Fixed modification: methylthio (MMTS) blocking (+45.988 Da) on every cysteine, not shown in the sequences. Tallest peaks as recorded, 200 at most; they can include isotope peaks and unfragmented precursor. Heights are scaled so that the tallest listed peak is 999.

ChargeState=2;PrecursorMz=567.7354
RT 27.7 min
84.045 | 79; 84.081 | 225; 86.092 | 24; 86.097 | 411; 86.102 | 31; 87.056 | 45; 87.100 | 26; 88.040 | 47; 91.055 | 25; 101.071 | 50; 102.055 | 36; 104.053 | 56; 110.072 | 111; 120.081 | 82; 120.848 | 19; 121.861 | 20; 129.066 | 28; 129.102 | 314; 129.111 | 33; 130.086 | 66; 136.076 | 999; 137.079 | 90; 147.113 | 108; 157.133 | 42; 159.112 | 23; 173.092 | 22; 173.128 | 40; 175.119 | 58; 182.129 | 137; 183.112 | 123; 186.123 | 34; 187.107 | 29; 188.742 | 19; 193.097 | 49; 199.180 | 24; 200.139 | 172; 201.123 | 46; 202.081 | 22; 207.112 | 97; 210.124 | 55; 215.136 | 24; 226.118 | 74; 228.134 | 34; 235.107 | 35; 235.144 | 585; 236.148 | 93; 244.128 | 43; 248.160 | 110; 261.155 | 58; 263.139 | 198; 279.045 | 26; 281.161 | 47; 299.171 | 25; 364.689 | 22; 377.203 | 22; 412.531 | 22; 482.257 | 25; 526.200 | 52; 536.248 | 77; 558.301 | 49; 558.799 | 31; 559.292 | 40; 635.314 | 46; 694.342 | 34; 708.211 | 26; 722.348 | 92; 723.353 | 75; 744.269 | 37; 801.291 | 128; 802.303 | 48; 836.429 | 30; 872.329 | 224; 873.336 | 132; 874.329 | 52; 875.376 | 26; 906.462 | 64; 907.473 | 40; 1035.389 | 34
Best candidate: VYAGSMCETK
Probability: 0.99
Theoretical neutral mass: 1133.4555 Da
Precursor error: +0.6 ppm
Neutral mass: 1133.456 Da
Ions assigned:
| m/z | ion |
|---|---|
| 84.045 | imm(E-18) |
| 84.081 | imm(K-17) |
| 101.071 | int AG-28 |
| 102.055 | imm(E) |
| 104.053 | imm(M) |
| 129.066 | int AG |
| 129.102 | y1-18 |
| 130.086 | y1-17 |
| 136.076 | imm(Y) |
| 137.079 | imm(Y)+i |
| 147.113 | y1 |
| 207.112 | int YA-28 |
| 235.107 | int YA |
| 235.144 | a2 |
| 236.148 | a2+i |
| 248.160 | y2 |
| 263.139 | b2 |
| 279.045 | int CE |
| 377.203 | y3 |
| 526.200 | y4 |
| 744.269 | y6 |
| 801.291 | y7 |
| 872.329 | y8 |
| 873.336 | y8+i |
| 1035.389 | y9 |
Likely co-fragmented peptide: QVALSVGSMNK, charge 2, m/z 567.30; its peaks: b2 228.134, y2 261.155, b3 299.171, y5 536.248, y6 635.314, y7 722.348

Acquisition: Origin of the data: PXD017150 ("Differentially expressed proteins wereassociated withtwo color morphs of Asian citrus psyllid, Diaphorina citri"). Sampled organism(s): Diaphorina citri. Enzyme used for proteolysis: trypsin. Acquired on Q Exactive.